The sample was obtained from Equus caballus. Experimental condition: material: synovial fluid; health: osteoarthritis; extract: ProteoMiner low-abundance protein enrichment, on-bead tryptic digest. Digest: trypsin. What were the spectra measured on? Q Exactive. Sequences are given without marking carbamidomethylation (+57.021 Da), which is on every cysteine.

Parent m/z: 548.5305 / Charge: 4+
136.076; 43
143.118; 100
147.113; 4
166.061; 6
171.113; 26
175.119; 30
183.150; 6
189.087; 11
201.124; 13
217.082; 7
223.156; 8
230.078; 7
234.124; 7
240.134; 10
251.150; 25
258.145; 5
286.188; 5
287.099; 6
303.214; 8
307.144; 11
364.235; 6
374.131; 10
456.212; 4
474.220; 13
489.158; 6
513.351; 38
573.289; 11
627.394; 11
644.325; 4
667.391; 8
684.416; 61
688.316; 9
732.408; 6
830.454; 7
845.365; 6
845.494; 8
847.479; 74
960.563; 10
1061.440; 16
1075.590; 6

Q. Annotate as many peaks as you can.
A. 136.076: Y immonium; 143.118: a2; 171.113: b2; 175.119: y1; 189.087: int SE-CO; 217.082: int SE; 230.078: int ND; 240.134: b3-H2O; 258.145: b3; 286.188: y2-NH3; 287.099: int GND; 303.214: y2; 374.131: int DSGN; 474.220: int SEKE; 513.351: y4; 627.394: y5; 644.325: b6; 667.391: y6-NH3; 684.416: y6; 830.454: y7-NH3; 847.479: y7; 960.563: y8; 1075.590: y9

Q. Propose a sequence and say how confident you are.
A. {"AVSEKEVDSGNDIYGNPIKR": "99%"}